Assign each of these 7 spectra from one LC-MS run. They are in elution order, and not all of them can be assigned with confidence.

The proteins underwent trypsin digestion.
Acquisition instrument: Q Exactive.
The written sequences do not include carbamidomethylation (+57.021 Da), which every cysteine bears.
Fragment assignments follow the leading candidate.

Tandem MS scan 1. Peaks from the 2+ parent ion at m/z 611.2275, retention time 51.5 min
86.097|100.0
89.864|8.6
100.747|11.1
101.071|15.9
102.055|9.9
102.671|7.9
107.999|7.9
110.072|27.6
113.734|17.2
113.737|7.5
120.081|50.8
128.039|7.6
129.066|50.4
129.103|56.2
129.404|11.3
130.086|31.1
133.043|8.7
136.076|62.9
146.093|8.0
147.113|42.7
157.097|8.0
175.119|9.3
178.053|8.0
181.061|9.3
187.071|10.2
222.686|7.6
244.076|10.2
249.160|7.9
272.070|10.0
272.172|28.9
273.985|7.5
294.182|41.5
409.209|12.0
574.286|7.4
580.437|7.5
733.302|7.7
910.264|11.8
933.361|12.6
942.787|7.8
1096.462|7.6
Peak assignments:
129.103: y1-H2O
120.081: immonium F
147.113: y1
294.182: y2
130.086: y1-NH3
101.071: a1
933.361: y7
409.209: y3
910.264: b7-H2O
272.070: b2-NH3
133.043: immonium C(cam)
Sequence: QCGCCFDFK
Confidence in the match: 99%
Observed mass: 1220.440 Da | Stretches of unproven order: Q1-C2, G3-F6

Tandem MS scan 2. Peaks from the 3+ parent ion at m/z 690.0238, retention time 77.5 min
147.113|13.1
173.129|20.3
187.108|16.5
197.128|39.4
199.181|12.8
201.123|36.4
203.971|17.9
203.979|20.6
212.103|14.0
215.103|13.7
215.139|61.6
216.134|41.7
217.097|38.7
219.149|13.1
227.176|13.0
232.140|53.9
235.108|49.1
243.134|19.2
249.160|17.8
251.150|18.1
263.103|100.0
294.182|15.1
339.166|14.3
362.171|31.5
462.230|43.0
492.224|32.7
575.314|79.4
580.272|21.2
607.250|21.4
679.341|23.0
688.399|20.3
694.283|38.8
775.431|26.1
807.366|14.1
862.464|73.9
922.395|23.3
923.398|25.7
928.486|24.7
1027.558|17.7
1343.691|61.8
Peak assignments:
263.103: b2
575.314: y5
862.464: y8
1343.691: y14
215.139: int LT
232.140: y2
235.108: a2
462.230: y4
216.134: int SK
197.128: int LT-H2O
201.123: int SI
362.171: b3
775.431: y7
688.399: y6
173.129: int SI-CO
187.108: int VS
212.103: int PN
215.103: int DV
227.176: int IL
199.181: int IL-CO
Sequence: FDVFSKPNGGGVSSILTEGR isolated at M+1
Confidence in the match: 90%
Observed mass: 2067.050 Da (M+1 peak) | Stretches of unproven order: F1-D2, F4-K6, P7-V12, T17-E18, G19-R20

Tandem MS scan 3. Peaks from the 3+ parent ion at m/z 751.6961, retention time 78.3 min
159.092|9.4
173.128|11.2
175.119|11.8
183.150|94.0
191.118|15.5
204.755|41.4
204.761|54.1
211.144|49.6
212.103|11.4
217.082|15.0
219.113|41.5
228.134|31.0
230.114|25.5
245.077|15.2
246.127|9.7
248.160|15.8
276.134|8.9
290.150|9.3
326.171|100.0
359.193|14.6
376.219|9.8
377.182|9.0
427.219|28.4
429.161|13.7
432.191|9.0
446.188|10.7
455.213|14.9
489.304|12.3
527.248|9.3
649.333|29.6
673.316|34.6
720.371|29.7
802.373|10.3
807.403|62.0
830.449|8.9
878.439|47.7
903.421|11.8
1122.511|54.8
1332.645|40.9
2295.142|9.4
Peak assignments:
326.171: int PLD
183.150: int PL-CO
807.403: y7
1122.511: y10
211.144: int PL
878.439: y8
219.113: int AF
1332.645: y12
673.316: b7
228.134: int VGA
720.371: y6
649.333: y5
427.219: int TPLD
230.114: b2
248.160: y2
191.118: int AF-CO
245.077: int DQ(deam)
217.082: int TD
455.213: int PLDQ(deam)
359.193: y3-NH3
429.161: b4-NH3
489.304: y4
903.421: b9-H2O
212.103: b2-H2O
446.188: b4
802.373: b8-H2O
376.219: y3
527.248: b5-H2O
377.182: int GAFT
432.191: int SACL
276.134: int GAF
Sequence: QTTDVGAFTPLDQ(deam)ASACLQTK
Confidence in the match: 95%
Observed mass: 2252.066 Da | Stretches of unproven order: Q1-T2, T3-D4, V5-A7, F8-T9, P10-L11, D12-Q13, T20-K21

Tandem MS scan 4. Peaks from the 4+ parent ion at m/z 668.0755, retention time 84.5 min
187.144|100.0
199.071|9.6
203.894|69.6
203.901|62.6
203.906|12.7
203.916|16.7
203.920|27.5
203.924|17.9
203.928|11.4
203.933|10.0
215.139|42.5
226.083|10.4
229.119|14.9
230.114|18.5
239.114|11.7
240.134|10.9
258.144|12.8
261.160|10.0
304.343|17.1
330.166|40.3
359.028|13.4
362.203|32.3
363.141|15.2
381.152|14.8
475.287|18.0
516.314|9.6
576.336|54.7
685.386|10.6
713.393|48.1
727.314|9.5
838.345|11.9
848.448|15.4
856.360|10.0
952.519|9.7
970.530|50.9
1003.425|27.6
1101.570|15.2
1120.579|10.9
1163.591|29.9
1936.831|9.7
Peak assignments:
576.336: y5
970.530: y9
713.393: y6
330.166: int TID
362.203: y3
1003.425: b9
475.287: y4
363.141: b3-H2O
1101.570: y10
381.152: b3
258.144: y2-NH3
838.345: b8-H2O
226.083: b2-H2O
856.360: b8
952.519: y9-H2O
Sequence: ENHGDVGFFHTIDVMGSLHTLSQK
Confidence in the match: 90%
Observed mass: 2668.273 Da | Stretches of unproven order: E1-H3, G4-F8, H10-V14, G16-L18, S22-K24

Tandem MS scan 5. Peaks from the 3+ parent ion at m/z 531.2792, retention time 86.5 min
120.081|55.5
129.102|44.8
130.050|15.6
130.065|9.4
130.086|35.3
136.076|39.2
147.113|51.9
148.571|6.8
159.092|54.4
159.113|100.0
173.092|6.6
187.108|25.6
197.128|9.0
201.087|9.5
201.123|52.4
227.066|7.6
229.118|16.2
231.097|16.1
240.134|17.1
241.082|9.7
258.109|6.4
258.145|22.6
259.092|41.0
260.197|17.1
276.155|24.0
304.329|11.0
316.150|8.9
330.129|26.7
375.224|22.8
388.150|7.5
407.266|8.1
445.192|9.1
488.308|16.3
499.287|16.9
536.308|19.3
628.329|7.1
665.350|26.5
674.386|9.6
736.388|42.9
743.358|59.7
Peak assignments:
743.358: b6
120.081: immonium F
147.113: y1
129.102: y1-H2O
736.388: y6
130.086: y1-NH3
330.129: int AEE
665.350: y5
258.145: b2
536.308: y4
260.197: y2
240.134: b2-H2O
499.287: b4
407.266: y3
628.329: b5
Sequence: KQ(deam)QIEDIAEEFLK
Confidence in the match: 70%
Also possible: KQQ(deam)IEDIAEEFLK (confidence 25%)
The fragments leave the site open.
Observed mass: 1590.816 Da

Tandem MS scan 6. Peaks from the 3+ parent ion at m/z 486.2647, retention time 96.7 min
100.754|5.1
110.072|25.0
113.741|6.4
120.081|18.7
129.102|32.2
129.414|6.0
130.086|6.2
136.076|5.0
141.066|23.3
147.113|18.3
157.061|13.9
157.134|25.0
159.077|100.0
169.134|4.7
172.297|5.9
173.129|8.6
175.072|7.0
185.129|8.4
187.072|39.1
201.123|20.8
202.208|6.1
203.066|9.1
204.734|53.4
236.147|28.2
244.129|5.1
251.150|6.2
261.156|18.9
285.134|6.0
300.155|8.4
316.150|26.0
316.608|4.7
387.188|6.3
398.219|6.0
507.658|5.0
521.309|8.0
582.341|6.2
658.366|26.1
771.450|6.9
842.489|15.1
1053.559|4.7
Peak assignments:
159.077: a2
187.072: b2
129.102: y1-H2O
658.366: y5
316.150: int ISD
110.072: immonium H
157.134: int AI-CO
201.123: int IS
261.156: y2
120.081: immonium F
147.113: y1
842.489: y7
203.066: int SD
173.129: int IS-CO
185.129: int AI
300.155: b3
521.309: y4
175.072: int SD-CO
771.450: y6
387.188: b4
130.086: y1-NH3
251.150: int LH
285.134: int HF
398.219: int LHF
244.129: y2-NH3
Sequence: DAISDLALHFLNK
Confidence in the match: 99%
Observed mass: 1455.772 Da | Stretches of unproven order: D1-A2, D5-L6, F10-L11

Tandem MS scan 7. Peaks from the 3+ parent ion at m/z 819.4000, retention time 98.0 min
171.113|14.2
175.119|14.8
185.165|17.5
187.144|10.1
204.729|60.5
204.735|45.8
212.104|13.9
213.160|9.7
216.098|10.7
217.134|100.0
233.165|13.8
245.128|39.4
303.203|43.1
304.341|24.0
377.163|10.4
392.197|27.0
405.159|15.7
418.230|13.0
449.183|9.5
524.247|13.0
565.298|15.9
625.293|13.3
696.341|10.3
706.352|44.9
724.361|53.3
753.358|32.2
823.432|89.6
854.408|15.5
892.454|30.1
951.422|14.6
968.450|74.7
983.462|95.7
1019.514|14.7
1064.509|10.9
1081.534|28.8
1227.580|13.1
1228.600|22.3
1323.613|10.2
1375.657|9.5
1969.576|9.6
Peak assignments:
217.134: int PF-CO
983.462: b9
823.432: b8
968.450: y9
724.361: b7
706.352: b7-H2O
303.203: y3
245.128: int PF
753.358: y7
1081.534: y10
392.197: int PFF
1228.600: y11
565.298: y5
405.159: int CPF
854.408: y8
951.422: y9-NH3
171.113: int GI
212.104: b4(2+)
625.293: b6
1227.580: b11
418.230: y4
524.247: b5
1064.509: y10-NH3
216.098: int NT
696.341: y6
Sequence: DGIHTTVVCPFFINTGMFDGVK isolated at M+1
Confidence in the match: 99%
Observed mass: 2455.178 Da (M+1 peak) | Stretches of unproven order: D1-H4, P10-F11, G20-K22